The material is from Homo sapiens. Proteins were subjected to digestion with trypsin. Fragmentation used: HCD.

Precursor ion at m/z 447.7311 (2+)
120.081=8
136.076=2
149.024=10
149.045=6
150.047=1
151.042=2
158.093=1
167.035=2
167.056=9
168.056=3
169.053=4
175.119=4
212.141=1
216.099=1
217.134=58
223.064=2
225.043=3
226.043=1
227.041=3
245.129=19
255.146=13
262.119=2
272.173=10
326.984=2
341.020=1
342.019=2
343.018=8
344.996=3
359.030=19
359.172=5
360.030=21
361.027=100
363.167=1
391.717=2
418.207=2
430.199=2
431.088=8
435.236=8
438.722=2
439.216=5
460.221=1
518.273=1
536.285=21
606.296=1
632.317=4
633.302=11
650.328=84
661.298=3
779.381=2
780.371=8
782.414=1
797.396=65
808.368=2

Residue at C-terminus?
Arginine (R).

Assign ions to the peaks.
650.328 = y5; 797.396 = y6; 217.134 = a2; 536.285 = y4; 245.129 = b2; 255.146 = y2-NH3; 633.302 = y5-NH3; 272.173 = y2; 435.236 = y3; 780.371 = y6-NH3; 120.081 = imm. F; 359.172 = b3; 439.216 = precursor-NH3^2; 632.317 = y5-H2O; 175.119 = y1; 779.381 = y6-H2O; 262.119 = int(FN); 438.722 = precursor-H2O^2; 418.207 = y3-NH3; 136.076 = imm. Y; 460.221 = b4; 158.093 = y1-NH3; 216.099 = int(NT); 363.167 = int(FNT); 518.273 = y4-H2O

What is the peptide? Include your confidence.
PFNTYPR (confidence 99%)

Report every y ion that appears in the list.
y1, y2, y3, y4, y5 and y6.